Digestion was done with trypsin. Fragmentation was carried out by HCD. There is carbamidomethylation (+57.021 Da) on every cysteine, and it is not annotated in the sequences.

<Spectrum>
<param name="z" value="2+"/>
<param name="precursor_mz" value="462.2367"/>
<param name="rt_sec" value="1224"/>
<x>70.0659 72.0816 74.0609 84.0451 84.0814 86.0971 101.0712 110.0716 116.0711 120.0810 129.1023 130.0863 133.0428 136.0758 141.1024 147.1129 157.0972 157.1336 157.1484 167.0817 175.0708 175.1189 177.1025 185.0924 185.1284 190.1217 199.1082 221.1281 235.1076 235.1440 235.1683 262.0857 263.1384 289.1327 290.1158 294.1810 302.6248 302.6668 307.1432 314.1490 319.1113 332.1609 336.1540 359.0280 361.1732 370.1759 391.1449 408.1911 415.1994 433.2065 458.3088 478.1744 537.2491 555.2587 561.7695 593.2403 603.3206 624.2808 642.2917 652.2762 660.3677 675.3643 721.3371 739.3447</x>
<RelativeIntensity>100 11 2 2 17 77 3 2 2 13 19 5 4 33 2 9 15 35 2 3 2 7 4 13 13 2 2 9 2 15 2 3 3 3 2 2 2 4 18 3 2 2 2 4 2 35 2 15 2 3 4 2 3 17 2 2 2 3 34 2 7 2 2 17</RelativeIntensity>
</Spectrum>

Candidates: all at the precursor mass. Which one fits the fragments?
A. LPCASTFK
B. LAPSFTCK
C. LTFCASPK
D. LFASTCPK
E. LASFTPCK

B, namely LAPSFTCK. Matched b and y ions by option: 2 for A, 8 for B, 1 for C, 2 for D and 5 for E.

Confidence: confident
Assigned peaks: 147.11 (y1), 307.14 (y2), 408.19 (y3), 555.26 (y4), 642.29 (y5), 739.34 (y6), 370.18 (y6 2+), 185.13 (b2), 129.10 (y1-H2O), 130.09 (y1-NH3), 289.13 (y2-H2O), 290.12 (y2-NH3), 537.25 (y4-H2O), 624.28 (y5-H2O), 721.34 (y6-H2O), 361.17 (y6-H2O 2+), 157.13 (a2), 157.10 (internal-PS-CO), 167.08 (internal-PS-H2O), 185.09 (internal-PS), 235.11 (internal-SF), 262.09 (internal-TC), 314.15 (internal-PSF-H2O), 332.16 (internal-PSF), 336.15 (internal-SFT), 433.21 (internal-PSFT), 593.24 (internal-PSFTC), 70.07 (imm P), 74.06 (imm T), 84.08 (imm K-NH3), 86.10 (imm L/I), 120.08 (imm F), 133.04 (imm C(cam))